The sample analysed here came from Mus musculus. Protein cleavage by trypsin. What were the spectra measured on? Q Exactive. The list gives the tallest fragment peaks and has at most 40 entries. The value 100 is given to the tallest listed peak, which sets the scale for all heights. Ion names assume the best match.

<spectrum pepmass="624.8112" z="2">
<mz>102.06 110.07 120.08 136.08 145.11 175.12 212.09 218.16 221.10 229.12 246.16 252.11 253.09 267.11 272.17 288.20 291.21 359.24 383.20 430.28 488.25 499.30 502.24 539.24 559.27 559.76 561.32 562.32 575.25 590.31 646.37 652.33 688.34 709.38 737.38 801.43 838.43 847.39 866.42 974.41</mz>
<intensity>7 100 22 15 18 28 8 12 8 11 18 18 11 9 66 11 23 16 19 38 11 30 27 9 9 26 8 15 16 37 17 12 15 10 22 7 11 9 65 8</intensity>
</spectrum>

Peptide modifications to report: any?
Yes, an iTRAQ 4-plex tag on the N-terminus and carbamidomethylation on C4.

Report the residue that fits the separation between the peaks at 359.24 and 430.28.
Measured gap 71.04 versus residue mass 71.04: a match to alanine (A).

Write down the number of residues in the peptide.
Its length is 9 residues.

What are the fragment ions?
m/z 102.06: Imm-E
m/z 110.07: Imm-H
m/z 120.08: Imm-F
m/z 145.11: cleaved tag
m/z 218.16: a(1)
m/z 229.12: y(2)-NH3
m/z 246.16: b(1)
m/z 252.11: internal HN
m/z 267.11: internal EH
m/z 359.24: b(2)
m/z 383.20: y(3)
m/z 430.28: b(3)
m/z 502.24: b(7)++
m/z 559.27: b(8)++
m/z 562.32: a(4)
m/z 590.31: b(4)
m/z 709.38: a(5)
m/z 737.38: b(5)
m/z 838.43: a(6)
m/z 866.42: b(6)

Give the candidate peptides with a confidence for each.
1. (itraq4)-TLAC(cam)FEHNL, probability 99%